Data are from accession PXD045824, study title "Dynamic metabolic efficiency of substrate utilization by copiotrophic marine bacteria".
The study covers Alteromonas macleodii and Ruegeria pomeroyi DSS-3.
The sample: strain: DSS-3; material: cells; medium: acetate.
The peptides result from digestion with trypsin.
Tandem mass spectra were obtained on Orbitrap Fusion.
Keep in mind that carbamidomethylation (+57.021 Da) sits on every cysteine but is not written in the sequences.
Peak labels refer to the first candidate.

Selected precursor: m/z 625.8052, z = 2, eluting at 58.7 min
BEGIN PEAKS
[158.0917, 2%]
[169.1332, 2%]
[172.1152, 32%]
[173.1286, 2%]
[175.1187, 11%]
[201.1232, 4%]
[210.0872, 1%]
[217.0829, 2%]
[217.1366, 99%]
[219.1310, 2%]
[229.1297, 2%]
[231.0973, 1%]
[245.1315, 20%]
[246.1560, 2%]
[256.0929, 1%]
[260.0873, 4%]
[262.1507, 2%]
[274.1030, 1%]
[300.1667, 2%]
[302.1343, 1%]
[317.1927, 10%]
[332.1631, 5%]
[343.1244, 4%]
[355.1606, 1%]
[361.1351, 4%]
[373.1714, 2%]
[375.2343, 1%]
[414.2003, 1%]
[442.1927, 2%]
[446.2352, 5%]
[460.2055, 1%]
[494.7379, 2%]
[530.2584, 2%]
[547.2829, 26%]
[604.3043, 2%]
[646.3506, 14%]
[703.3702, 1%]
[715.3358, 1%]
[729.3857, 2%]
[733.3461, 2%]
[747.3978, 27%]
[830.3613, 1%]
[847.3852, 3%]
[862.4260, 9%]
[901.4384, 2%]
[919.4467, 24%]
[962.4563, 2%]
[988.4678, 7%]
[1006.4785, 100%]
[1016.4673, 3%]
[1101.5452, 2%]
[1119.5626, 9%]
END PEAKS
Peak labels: 1006.4785 = y10; 217.1366 = a2; 747.3978 = y7; 547.2829 = y5; 919.4467 = y9; 245.1315 = b2; 646.3506 = y6; 175.1187 = y1; 317.1927 = y3; 1119.5626 = y11; 862.4260 = y8; 988.4678 = y10-H2O; 446.2352 = y4; 332.1631 = b3; 201.1232 = internal-LS; 260.0873 = internal-SGD; 361.1351 = internal-SGDT; 373.1714 = internal-LSGD; 246.1560 = y2; 300.1667 = y3-NH3; 901.4384 = y9-H2O; 173.1286 = internal-LS-CO; 217.0829 = internal-DT; 158.0917 = y1-NH3; 1101.5452 = y11-H2O; 229.1297 = y2-NH3; 494.7379 = y10-H2O++; 530.2584 = y5-NH3; 729.3857 = y7-H2O; 274.1030 = internal-GDT; 302.1343 = internal-TEA; 231.0973 = internal-TE; 256.0929 = internal-GDT-H2O
Best candidate: MLSGDTVTEAAR 99%
Chemical formula: C50H87N15O20S | Bonds covered: 11 of 11 | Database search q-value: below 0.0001 | Source protein: DNA repair protein RecN (recN, Q5LU51) | Position in protein: 529-540 | Neutral mass: 1249.596 Da